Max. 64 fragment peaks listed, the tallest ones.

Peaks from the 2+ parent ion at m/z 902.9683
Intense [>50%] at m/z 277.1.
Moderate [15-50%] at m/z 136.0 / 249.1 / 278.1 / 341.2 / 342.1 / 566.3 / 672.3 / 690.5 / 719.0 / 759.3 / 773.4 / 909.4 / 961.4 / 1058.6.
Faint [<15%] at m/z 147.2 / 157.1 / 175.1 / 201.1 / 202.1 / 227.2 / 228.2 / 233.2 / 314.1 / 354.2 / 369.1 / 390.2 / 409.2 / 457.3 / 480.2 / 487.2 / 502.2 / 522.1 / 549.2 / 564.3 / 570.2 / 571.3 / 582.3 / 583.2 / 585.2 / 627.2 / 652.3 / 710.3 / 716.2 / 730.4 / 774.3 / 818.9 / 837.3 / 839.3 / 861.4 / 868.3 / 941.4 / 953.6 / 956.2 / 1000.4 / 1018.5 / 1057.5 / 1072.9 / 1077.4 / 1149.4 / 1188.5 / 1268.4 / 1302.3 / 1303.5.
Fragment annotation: 147.2 y(1)+; 457.3 y(3)+; 571.3 y(4)+; 672.3 y(5)+; 773.4 y(6)+; 1000.4 y(8)+; 1057.5 y(9)+; 1188.5 y(10)+; 277.1 b(2)+; 390.2 b(3)+; 730.4 b(6)-H2O+; 249.1 a(2)+; 136.0 imm. Y; 774.3 y(6)+ M+1
Putative peptide: IYLINMGNITTNYFK
Confidence: firm
Calculated monoisotopic mass: 1803.9229 Da; Precursor error: -0.5 ppm; Intensity explained: 33%; Cleavages seen: 10 of 14; Stretches of unproven order: I1-Y2, I4-N5, N8-I9, Y13-F14

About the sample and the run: The analysed material came from Trichodesmium erythraeum IMS101. The sample: strain: IMS101. Cleavage enzyme: trypsin. The instrument used was Orbitrap Fusion. Low-resolution MS/MS; allow 0.5 m/z on fragment masses.